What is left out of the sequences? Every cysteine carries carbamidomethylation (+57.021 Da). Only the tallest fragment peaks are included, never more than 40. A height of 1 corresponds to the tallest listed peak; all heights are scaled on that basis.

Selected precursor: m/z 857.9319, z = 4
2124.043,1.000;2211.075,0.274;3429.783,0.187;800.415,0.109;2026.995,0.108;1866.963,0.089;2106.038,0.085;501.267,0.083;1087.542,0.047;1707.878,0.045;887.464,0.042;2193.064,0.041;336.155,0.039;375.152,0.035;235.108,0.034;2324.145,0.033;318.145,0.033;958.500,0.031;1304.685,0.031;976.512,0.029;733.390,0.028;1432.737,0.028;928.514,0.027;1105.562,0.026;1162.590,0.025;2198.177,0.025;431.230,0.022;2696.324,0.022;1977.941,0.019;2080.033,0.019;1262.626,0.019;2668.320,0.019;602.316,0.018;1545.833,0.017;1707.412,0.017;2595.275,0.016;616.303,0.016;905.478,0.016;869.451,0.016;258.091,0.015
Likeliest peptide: SFTIANVTAAELSPCGTYLQTFQKPTTPQEK [0.99]
Calculated mass: 3427.6970 Da
Precursor error: +0.4 ppm
Matched intensity: 86%
Observed mass: 3427.698 Da
Order not shown by the fragments: S1-F2, I4-V7, G16-Y18, T21-Q23, P25-T26, P28-K31
Assigned peaks: b2 at 235.108; internal PC at 258.091; b3-H2O at 318.145; b3 at 336.155; b4-H2O at 431.230; y4 at 501.267; y5 at 602.316; b6-H2O at 616.303; b7 at 733.390; y7 at 800.415; b9-H2O at 887.464; b9 at 905.478; y8 at 928.514; b10-H2O at 958.500; b10 at 976.512; b11-H2O at 1087.542; b11 at 1105.562; y20++ at 1162.590; y22++ at 1262.626; y11 at 1304.685; y12 at 1432.737; y13 at 1545.833; y16 at 1866.963; y17 at 2026.995; y18-H2O at 2106.038; y18 at 2124.043; y19-H2O at 2193.064; y19 at 2211.075; y20 at 2324.145; y23 at 2595.275; y24 at 2696.324

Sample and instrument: Source species: Arabidopsis thaliana. Experimental condition: strain: Col-0; material: root; treatment: biotin 150 µM, 1 h; extract: streptavidin pull-down of biotinylated proteins. Protease for the digest: trypsin. Analysis was carried out on Q Exactive HF. The peak lists were processed by MaxQuant, which moves fragments of known charge to their 1+ m/z.